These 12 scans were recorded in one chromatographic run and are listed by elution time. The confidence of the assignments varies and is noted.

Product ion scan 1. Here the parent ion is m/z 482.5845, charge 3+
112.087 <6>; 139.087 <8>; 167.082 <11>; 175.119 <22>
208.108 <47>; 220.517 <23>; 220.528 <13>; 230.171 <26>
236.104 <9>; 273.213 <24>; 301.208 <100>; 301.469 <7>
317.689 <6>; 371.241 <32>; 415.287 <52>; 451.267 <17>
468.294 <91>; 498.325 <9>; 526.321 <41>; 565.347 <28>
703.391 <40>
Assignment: [TMT6plex]-APQTSS[Phospho]PPPVR
Confidence: 90%
Alternative assignments: [TMT6plex]-APQTS[Phospho]SPPPVR, probability 5%
Molecular formula: C57[13C]4H102N16[15N]O21P | Bonds covered: 6 of 10 | Measured neutral mass: 1444.732 Da
Annotation, assuming the first: {"immonium R-17": 112.087, "y1": 175.119, "cleaved tag": 230.171, "a1": 273.213, "b1": 301.208, "y6-98^2": 317.689, "y3": 371.241, "y4-17": 451.267, "y4": 468.294, "a3": 498.325, "b3": 526.321, "y5": 565.347}

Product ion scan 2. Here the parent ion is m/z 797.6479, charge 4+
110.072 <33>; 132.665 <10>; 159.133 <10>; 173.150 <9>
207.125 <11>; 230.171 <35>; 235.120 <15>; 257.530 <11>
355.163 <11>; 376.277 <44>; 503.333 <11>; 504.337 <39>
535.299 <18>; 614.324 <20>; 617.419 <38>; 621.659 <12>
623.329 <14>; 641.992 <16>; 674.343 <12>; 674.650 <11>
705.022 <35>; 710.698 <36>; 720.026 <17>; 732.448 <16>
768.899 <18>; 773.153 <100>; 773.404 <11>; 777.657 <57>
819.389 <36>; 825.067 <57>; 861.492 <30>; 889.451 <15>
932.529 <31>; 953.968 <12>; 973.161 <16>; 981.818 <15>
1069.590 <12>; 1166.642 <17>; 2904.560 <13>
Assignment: [TMT6plex]-RRTQS[Phospho]SGQDGRPQEEPHAEDLQK[TMT6plex]
Confidence: 35%
Alternative assignments: [TMT6plex]-RRTQSS[Phospho]GQDGRPQEEPHAEDLQK[TMT6plex], probability 35%; [TMT6plex]-RRT[Phospho]QSSGQDGRPQEEPHAEDLQK[TMT6plex], probability 20%
Measured neutral mass: 3186.562 Da
Annotation, assuming the first: {"immonium H": 110.072, "int(PH-28)": 207.125, "cleaved tag": 230.171, "int(PH)": 235.120, "int(PQE)": 355.163, "y1": 376.277, "y2": 504.337, "y7^2": 535.299, "b9-98^2": 614.324, "y3": 617.419, "y14^3": 621.659, "b15^3": 674.650, "y4": 732.448, "parent-98^4": 773.153, "parent-98^4+i": 773.404, "b19^3": 819.389, "y5": 861.492, "y6": 932.529, "y7": 1069.590, "y8": 1166.642}

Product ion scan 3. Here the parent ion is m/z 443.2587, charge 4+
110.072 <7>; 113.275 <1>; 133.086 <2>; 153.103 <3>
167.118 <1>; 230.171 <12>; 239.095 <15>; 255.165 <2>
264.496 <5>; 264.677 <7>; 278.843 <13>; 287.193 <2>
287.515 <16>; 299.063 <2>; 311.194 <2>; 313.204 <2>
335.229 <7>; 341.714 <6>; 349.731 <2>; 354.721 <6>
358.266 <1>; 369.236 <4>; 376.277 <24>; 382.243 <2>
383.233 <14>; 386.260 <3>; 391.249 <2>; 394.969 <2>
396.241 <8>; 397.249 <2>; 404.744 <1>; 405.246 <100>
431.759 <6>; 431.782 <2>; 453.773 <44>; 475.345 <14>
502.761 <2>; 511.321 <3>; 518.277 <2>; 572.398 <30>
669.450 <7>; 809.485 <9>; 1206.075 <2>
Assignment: [TMT6plex]-RAAPT[Phospho]TPPPPVK[TMT6plex]
Confidence: 65%
Alternative assignments: [TMT6plex]-RAAPTT[Phospho]PPPPVK[TMT6plex], probability 35%
Measured neutral mass: 1769.006 Da
Annotation, assuming the first: {"cleaved tag": 230.171, "b3^2": 264.677, "b4^2": 313.204, "y4^2": 335.229, "b5-98^2": 354.721, "y1-18": 358.266, "y1": 376.277, "b6-98^2": 405.246, "b7-98^2": 453.773, "y2": 475.345, "b7^2": 502.761, "b3-17": 511.321, "y3": 572.398, "y4": 669.450, "b6-98": 809.485}

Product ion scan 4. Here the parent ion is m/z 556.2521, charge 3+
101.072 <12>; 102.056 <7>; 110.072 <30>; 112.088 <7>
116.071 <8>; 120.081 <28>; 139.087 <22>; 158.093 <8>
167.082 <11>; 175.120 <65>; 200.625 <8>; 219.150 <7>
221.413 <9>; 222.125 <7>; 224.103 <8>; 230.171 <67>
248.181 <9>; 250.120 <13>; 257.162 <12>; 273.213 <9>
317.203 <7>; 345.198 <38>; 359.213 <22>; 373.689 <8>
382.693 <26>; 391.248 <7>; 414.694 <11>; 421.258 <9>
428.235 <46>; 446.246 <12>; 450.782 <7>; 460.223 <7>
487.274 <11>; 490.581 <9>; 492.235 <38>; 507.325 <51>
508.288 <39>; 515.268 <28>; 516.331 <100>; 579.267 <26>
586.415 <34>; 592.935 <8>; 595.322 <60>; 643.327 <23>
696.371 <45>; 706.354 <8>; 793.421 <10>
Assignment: [TMT6plex]-DM[Oxidation]SQS[Phospho]PTSSFVR
Confidence: 99%
Molecular formula: C63[13C]4H109N17[15N]O27PS | Bonds covered: 9 of 11 | Measured neutral mass: 1665.734 Da
Annotation: {"immonium Q": 101.072, "immonium R-17": 112.088, "immonium F": 120.081, "y1-17": 158.093, "y1": 175.120, "cleaved tag": 230.171, "y2-17": 257.162, "a1": 317.203, "b1": 345.198, "y3": 421.258, "b2-64": 428.235, "b2": 492.235, "y4": 508.288, "b3-64": 515.268, "b3": 579.267, "y5": 595.322, "b4-64": 643.327, "y6": 696.371, "y7": 793.421}

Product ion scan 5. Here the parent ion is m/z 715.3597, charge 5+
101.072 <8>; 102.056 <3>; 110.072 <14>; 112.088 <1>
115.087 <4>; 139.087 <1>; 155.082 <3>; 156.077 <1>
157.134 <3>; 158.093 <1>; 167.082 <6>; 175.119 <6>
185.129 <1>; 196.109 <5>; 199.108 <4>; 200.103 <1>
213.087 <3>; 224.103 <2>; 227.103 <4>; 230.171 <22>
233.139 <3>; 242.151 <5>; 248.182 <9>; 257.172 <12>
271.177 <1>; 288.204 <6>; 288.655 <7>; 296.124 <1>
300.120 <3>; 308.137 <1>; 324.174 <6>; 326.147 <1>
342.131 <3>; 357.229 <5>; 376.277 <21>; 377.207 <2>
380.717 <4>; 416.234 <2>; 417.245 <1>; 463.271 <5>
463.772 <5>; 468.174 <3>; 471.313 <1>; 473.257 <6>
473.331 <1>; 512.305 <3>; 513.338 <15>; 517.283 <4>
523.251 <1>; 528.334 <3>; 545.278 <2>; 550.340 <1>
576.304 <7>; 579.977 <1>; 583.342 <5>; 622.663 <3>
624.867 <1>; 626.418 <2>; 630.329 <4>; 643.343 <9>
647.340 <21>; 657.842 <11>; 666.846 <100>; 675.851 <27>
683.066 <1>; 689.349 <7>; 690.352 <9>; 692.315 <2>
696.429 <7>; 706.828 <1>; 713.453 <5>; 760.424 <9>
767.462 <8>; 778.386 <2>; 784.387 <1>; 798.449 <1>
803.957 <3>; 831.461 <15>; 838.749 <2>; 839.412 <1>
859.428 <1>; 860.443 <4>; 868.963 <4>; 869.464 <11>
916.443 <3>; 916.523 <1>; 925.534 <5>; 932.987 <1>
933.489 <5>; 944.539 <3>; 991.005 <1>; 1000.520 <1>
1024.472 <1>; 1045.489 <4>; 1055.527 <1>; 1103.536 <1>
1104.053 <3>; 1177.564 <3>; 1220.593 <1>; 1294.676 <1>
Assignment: [TMT6plex]-M[Oxidation]AQALALQAGS[Phospho]PEDGAPPRGSESTPDSLHK[TMT6plex]
Confidence: 90%
Molecular formula: C142[13C]8H245N40[15N]2O54PS | Bonds covered: 13 of 29 | Measured neutral mass: 3571.762 Da
Annotation: {"immonium Q": 101.072, "immonium E": 102.056, "immonium H": 110.072, "immonium R-17": 112.088, "cleaved tag": 230.171, "y2^2": 257.172, "int(PDS)": 300.120, "int(PED)": 342.131, "y4^2": 357.229, "y1": 376.277, "b1": 377.207, "y6^2": 463.271, "y6^2+i": 463.772, "b3-64": 512.305, "y2": 513.338, "b3": 576.304, "b4-64": 583.342, "y3": 626.418, "b4": 647.340, "y4-17": 696.429, "y4": 713.453, "b5": 760.424, "b6-64": 767.462, "b6": 831.461, "y14-17^2": 860.443, "y14^2": 868.963, "y6": 925.534, "y16^2": 932.987, "b7": 944.539}

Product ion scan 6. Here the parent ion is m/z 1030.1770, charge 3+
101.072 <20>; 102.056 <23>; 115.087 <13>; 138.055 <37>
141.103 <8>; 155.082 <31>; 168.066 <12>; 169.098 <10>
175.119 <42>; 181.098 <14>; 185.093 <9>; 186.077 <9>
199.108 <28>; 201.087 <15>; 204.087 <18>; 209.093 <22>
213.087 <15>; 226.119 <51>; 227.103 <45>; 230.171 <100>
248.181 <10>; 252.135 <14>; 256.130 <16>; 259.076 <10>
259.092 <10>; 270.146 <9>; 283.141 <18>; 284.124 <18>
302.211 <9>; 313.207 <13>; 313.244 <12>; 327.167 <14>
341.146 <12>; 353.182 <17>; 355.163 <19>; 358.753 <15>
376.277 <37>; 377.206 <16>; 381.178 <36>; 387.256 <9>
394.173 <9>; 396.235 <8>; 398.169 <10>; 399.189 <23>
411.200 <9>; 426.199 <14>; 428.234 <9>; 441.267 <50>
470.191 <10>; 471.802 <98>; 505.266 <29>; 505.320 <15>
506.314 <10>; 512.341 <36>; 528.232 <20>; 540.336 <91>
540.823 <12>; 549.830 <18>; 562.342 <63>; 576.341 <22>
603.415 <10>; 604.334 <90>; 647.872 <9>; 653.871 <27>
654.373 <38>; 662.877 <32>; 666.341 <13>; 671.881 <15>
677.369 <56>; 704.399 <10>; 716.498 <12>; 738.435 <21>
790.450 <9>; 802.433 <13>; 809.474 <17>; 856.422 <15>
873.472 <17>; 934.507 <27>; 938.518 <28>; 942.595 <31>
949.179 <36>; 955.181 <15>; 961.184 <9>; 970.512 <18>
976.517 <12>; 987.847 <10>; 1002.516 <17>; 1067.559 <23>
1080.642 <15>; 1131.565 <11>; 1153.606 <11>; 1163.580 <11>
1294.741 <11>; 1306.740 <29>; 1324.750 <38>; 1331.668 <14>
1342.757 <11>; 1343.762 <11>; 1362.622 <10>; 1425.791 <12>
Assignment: [TMT6plex]-M[Oxidation]QVPTAEEM[Oxidation]SSLTPESS[Phospho]PELAK[TMT6plex]R
Confidence: 90%
Alternative assignments: [TMT6plex]-M[Oxidation]QVPTAEEM[Oxidation]SSLTPES[Phospho]SPELAK[TMT6plex]R, probability 5%
Molecular formula: C121[13C]8H217N30[15N]2O48PS2 | Bonds covered: 11 of 22 | Measured neutral mass: 3087.509 Da
Annotation, assuming the first: {"immonium Q": 101.072, "immonium E": 102.056, "y1": 175.119, "cleaved tag": 230.171, "int(PTA-18)": 252.135, "int(PTA)": 270.146, "y3^2": 302.211, "y4^2": 358.753, "b1": 377.206, "int(PTAE)": 399.189, "b2-64": 441.267, "y6^2": 471.802, "b2": 505.266, "y7-98^2": 506.314, "int(PTAEE)": 528.232, "b3-64": 540.336, "y8-98^2": 549.830, "a3": 576.341, "y3": 603.415, "b3": 604.334, "y10-98^2": 662.877, "y4": 716.498, "b5-64": 738.435, "b5": 802.433, "b6-64": 809.474, "b6": 873.472, "b7-64": 938.518, "y6": 942.595, "b7": 1002.516, "b8-64": 1067.559, "b8": 1131.565, "y10-98": 1324.750, "y11-98": 1425.791}

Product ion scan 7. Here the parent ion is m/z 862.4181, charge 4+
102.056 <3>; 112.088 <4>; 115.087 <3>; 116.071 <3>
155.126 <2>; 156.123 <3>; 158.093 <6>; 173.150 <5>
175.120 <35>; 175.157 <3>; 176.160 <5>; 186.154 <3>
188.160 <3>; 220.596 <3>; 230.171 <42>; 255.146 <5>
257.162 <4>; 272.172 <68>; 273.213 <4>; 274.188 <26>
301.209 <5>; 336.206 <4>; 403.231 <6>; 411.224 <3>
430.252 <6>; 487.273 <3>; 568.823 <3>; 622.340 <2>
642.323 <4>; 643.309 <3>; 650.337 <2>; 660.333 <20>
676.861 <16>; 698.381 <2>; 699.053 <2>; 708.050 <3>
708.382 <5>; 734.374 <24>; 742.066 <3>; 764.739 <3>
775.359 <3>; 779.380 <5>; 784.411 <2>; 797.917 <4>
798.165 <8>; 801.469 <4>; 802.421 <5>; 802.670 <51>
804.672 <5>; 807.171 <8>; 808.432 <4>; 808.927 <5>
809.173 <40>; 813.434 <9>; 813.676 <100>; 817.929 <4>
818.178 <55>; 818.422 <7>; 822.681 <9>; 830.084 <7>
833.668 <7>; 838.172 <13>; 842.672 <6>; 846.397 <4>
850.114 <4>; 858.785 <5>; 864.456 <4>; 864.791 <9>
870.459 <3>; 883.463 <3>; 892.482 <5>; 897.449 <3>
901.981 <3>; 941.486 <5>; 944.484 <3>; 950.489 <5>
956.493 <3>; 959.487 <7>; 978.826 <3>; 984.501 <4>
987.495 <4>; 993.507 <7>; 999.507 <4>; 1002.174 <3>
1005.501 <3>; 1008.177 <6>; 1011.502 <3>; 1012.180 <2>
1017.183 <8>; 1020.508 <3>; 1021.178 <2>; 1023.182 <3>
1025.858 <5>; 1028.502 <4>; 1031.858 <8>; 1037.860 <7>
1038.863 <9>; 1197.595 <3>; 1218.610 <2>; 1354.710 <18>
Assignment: [TMT6plex]-AEGYEK[TMT6plex]TDDVS[Phospho]EK[TMT6plex]TS[Phospho]LADQEEVR
Confidence: 80%
Alternative assignments: [TMT6plex]-AEGYEK[TMT6plex]TDDVS[Phospho]EK[TMT6plex]T[Phospho]SLADQEEVR, probability 15%
Measured neutral mass: 3445.643 Da
Annotation, assuming the first: {"immonium E": 102.056, "immonium R-17": 112.088, "y1-17": 158.093, "y1": 175.120, "cleaved tag": 230.171, "y2-17": 257.162, "a1": 273.213, "y2": 274.188, "b1": 301.209, "y3": 403.231, "b2": 430.252, "b3": 487.273, "b6^2": 568.823, "a4": 622.340, "y5-18": 642.323, "y5-17": 643.309, "b4": 650.337, "y5": 660.333, "b8^2": 676.861, "b9^2": 734.374, "y6": 775.359, "b5": 779.380, "y12-98^2": 808.432, "y12-98^2+i": 808.927, "b11-98^2": 818.422, "y7": 846.397, "y8": 959.487, "y9-98": 1028.502}

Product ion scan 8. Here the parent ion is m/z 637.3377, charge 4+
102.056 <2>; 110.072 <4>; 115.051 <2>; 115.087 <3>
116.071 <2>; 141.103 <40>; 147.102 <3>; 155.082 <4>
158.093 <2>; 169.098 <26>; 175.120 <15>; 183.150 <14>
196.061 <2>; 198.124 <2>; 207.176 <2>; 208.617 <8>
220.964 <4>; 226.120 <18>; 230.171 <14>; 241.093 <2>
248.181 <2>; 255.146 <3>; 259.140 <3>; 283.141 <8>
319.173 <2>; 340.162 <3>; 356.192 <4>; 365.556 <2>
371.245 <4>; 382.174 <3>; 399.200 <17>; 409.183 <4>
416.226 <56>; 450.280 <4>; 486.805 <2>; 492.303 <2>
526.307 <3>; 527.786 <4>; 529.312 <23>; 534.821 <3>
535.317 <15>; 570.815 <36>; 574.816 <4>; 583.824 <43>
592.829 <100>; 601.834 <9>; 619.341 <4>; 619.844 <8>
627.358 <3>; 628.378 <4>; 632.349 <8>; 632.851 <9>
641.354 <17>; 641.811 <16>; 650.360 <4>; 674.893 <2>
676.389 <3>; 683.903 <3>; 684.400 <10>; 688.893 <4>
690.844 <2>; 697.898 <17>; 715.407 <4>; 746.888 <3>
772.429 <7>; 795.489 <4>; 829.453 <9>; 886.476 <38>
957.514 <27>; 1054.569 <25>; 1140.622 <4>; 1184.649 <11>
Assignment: [TMT6plex]-LRLEAST[Phospho]SDPLPAGGGSVLPGSR
Confidence: 45%
Alternative assignments: [TMT6plex]-LRLEASTS[Phospho]DPLPAGGGSVLPGSR, probability 45%; [TMT6plex]-LRLEAS[Phospho]TSDPLPAGGGSVLPGSR, probability 5%
Measured neutral mass: 2545.322 Da
Annotation, assuming the first: {"immonium E": 102.056, "int(GG)": 115.051, "int(PA-28)": 141.103, "int(PG)": 155.082, "y1-17": 158.093, "int(PA)": 169.098, "y1": 175.120, "y4^2": 208.617, "int(PAG)": 226.120, "cleaved tag": 230.171, "int(PAGG)": 283.141, "y3": 319.173, "int(PAGGG)": 340.162, "b4^2": 371.245, "y4-17": 399.200, "y4": 416.226, "b6^2": 450.280, "y12^2": 527.786, "y5": 529.312, "b8-98^2": 535.317, "b9-98^2": 592.829, "y6": 628.378, "y14^2": 632.851, "b10-98^2": 641.354, "b9^2": 641.811, "b11-98^2": 697.898, "y7": 715.407, "b11^2": 746.888, "y8": 772.429, "b5-17": 795.489, "y9": 829.453, "y10": 886.476, "y11": 957.514, "y12": 1054.569, "b9-98": 1184.649}

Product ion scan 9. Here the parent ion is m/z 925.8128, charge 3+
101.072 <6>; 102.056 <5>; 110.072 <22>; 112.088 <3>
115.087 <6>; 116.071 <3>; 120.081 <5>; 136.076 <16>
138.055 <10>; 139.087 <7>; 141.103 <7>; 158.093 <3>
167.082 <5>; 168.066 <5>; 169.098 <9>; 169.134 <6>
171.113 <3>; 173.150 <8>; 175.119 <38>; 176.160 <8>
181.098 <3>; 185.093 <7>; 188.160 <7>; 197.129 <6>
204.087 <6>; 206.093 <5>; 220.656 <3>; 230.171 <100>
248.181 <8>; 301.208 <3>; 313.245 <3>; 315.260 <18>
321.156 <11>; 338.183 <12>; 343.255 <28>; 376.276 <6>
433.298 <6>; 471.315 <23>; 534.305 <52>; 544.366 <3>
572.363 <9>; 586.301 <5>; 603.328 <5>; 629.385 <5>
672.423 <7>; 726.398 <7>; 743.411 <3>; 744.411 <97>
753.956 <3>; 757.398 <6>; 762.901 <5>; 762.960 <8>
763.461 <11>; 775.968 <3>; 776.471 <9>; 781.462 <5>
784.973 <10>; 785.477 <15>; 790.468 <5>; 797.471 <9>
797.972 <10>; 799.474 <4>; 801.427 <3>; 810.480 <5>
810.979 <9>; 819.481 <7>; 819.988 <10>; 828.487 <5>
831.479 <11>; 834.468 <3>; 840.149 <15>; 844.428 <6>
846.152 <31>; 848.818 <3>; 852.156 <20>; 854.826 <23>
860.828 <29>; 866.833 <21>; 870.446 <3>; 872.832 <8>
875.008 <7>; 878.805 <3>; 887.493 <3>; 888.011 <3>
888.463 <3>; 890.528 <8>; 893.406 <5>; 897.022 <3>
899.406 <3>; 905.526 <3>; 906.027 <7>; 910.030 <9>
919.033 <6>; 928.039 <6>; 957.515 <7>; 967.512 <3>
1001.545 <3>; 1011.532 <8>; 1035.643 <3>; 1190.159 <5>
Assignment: [TMT6plex]-LQTGDPT[Phospho]SPIK[TMT6plex]LSPTS[Phospho]PVYR
Confidence: 60%
Alternative assignments: [TMT6plex]-LQTGDPTS[Phospho]PIK[TMT6plex]LSPTS[Phospho]PVYR, probability 35%
Measured neutral mass: 2774.417 Da
Annotation, assuming the first: {"immonium Q": 101.072, "immonium R-17": 112.088, "immonium Y": 136.076, "y1-17": 158.093, "y1": 175.119, "cleaved tag": 230.171, "a1": 315.260, "y2-17": 321.156, "y2": 338.183, "b1": 343.255, "b2": 471.315, "y4": 534.305, "a3": 544.366, "b3": 572.363, "y5-98": 603.328, "b4": 629.385, "b5-18": 726.398, "b5": 744.411, "y12-98^2": 784.973, "y12-98^2+i": 785.477, "y7-98": 801.427, "y13-98^2": 828.487, "y8-98": 888.463, "y7": 899.406, "y9-98": 1001.545, "b8-98": 1011.532}

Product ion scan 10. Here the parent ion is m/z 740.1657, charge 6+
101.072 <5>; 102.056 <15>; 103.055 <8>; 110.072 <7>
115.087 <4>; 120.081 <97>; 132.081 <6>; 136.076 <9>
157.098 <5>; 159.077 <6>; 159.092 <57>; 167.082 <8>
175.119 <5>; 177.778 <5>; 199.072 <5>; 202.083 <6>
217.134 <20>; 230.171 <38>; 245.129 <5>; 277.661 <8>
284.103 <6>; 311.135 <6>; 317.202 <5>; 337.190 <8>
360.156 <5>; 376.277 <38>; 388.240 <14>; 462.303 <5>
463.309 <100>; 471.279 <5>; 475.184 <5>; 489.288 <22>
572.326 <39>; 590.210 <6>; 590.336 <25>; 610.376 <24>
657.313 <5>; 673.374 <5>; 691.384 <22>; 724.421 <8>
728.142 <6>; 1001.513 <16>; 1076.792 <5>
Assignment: [TMT6plex]-SATTTPSGS[Phospho]PRTSQQNVS[Phospho]NASEGSTWNPFDDDNFSK[TMT6plex]
Confidence: 15%
Alternative assignments: [TMT6plex]-SATTTPSGS[Phospho]PRTSQQNVSNASEGS[Phospho]TWNPFDDDNFSK[TMT6plex], probability 10%; [TMT6plex]-SATTTPSGS[Phospho]PRTSQQNVSNAS[Phospho]EGSTWNPFDDDNFSK[TMT6plex], probability 10%; [TMT6plex]-SATTTPSGS[Phospho]PRTSQQNVSNASEGST[Phospho]WNPFDDDNFSK[TMT6plex], probability 10%
Measured neutral mass: 4434.951 Da
Annotation, assuming the first: {"immonium Q": 101.072, "immonium E": 102.056, "immonium F": 120.081, "int(AS)": 159.077, "immonium W": 159.092, "int(PF-28)": 217.134, "cleaved tag": 230.171, "int(PF)": 245.129, "b1": 317.202, "int(PFD)": 360.156, "y1": 376.277, "b2": 388.240, "y2": 463.309, "b3-18": 471.279, "int(PFDD)": 475.184, "b3": 489.288, "b4-18": 572.326, "int(PFDDD)": 590.210, "b4": 590.336, "y3": 610.376, "y9^2": 657.313, "b5-18": 673.374, "b5": 691.384, "y4": 724.421, "b9-98": 1001.513}

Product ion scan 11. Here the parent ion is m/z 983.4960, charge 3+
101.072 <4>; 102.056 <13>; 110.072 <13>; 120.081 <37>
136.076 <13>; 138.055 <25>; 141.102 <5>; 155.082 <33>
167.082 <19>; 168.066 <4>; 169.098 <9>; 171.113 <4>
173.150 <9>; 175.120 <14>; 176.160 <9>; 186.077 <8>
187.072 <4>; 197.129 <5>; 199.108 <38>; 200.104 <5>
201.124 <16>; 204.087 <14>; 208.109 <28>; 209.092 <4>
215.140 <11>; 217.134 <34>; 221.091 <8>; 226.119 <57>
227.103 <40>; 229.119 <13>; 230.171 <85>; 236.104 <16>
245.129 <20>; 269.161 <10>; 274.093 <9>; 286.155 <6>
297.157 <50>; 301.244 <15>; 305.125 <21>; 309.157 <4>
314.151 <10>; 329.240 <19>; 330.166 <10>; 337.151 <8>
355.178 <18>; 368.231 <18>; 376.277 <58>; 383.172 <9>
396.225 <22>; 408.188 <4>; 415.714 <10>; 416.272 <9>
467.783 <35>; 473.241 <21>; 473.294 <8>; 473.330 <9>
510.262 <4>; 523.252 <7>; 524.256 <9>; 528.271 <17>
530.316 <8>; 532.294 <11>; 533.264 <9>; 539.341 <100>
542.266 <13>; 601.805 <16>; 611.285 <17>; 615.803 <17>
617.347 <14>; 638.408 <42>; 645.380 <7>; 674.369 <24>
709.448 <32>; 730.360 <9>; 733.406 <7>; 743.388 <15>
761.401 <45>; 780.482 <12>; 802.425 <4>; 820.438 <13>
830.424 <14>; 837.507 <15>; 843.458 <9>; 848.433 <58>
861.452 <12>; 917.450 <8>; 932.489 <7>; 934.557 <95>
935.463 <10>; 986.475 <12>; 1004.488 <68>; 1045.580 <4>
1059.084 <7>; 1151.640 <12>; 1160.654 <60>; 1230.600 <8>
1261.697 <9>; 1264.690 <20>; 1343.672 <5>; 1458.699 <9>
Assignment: [TMT6plex]-VSGGSGSSSS[Phospho]PFLDLTPEPGAAVYK[TMT6plex]
Confidence: 98%
Molecular formula: C122[13C]8H205N28[15N]2O45P | Bonds covered: 18 of 24 | Measured neutral mass: 2947.466 Da
Annotation: {"immonium E": 102.056, "immonium F": 120.081, "immonium Y": 136.076, "int(PG)": 155.082, "int(AV)": 171.113, "int(LT-18)": 197.129, "int(TP)": 199.108, "int(GAA)": 200.104, "int(LD-28)": 201.124, "int(PE-18)": 209.092, "int(LT)": 215.140, "int(PF-28)": 217.134, "int(PGA)": 226.119, "int(PE)": 227.103, "int(LD)": 229.119, "cleaved tag": 230.171, "int(PF)": 245.129, "int(PGAA)": 297.157, "a1": 301.244, "b1": 329.240, "int(DLT)": 330.166, "y1": 376.277, "int(PGAAV)": 396.225, "b2": 416.272, "y7^2": 467.783, "int(PFLD)": 473.241, "b3": 473.294, "int(PEPGAA)": 523.252, "b4": 530.316, "y2": 539.341, "b5": 617.347, "y3": 638.408, "b6": 674.369, "y4": 709.448, "a7": 733.406, "b7-18": 743.388, "b7": 761.401, "y5": 780.482, "a8": 820.438, "b8-18": 830.424, "y6": 837.507, "b8": 848.433, "b9-18": 917.450, "y7": 934.557, "b9": 935.463, "b10-98": 1004.488, "y9": 1160.654, "y10": 1261.697}

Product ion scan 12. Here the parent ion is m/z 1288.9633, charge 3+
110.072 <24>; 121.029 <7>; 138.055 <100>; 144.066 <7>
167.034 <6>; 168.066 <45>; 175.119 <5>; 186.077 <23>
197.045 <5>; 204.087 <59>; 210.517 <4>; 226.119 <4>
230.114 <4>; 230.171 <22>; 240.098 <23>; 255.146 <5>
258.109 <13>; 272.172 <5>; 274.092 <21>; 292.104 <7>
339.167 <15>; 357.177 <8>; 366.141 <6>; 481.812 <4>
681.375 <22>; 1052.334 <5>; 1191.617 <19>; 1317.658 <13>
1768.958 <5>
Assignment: [Acetyl]-AGSVADSDAVVK[TMT6plex]LDDGHLNNSLGS[Phospho]PVQADVYFPR
Confidence: 60%
Measured neutral mass: 3863.868 Da
Annotation: {"immonium H": 110.072, "y1": 175.119, "a3": 230.114, "cleaved tag": 230.171, "b3-18": 240.098, "y2-17": 255.146, "b3": 258.109, "y2": 272.172, "b4-18": 339.167, "b4": 357.177, "y5": 681.375, "y10": 1191.617, "y12-98": 1317.658}

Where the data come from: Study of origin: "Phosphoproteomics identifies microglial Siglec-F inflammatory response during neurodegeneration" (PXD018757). The biological material was derived from Mus musculus. The sample: method: TMT labelled, phosphopeptide enrichment, LC-MS/MS. The digesting enzyme was trypsin. Fragmentation by HCD.